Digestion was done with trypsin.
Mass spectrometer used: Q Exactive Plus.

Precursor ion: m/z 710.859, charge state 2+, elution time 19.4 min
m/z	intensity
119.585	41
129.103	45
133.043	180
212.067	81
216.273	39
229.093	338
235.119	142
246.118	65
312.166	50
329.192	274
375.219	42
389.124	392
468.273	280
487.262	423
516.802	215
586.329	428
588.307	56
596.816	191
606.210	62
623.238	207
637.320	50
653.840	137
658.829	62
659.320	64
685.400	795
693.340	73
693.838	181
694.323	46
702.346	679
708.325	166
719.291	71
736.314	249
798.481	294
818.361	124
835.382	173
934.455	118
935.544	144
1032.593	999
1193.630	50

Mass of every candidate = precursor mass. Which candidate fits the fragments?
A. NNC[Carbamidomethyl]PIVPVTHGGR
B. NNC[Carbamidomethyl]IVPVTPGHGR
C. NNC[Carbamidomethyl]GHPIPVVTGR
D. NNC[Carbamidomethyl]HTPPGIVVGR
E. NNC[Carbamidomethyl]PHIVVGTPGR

NNC[Carbamidomethyl]PHIVVGTPGR, labeled E. The counts of b and y ions that match are 8 for A, 6 for B, 6 for C, 6 for D and 17 for E.

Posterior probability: 0.99
Peak labels:
m/z 133.043: Imm-C(cam)
m/z 212.067: b2-NH3
m/z 229.093: b2
m/z 235.119: int PH
m/z 312.166: y3-NH3
m/z 329.192: y3
m/z 389.124: b3
m/z 468.273: y9++
m/z 487.262: y5
m/z 516.802: y10++
m/z 586.329: y6
m/z 588.307: y11-NH3++
m/z 596.816: y11++
m/z 606.210: b5-NH3
m/z 623.238: b5
m/z 653.840: y12++
m/z 685.400: y7
m/z 702.346: prec-NH3++
m/z 708.325: a6
m/z 719.291: b6-NH3
m/z 736.314: b6
m/z 798.481: y8
m/z 818.361: b7-NH3
m/z 835.382: b7
m/z 934.455: b8
m/z 935.544: y9
m/z 1032.593: y10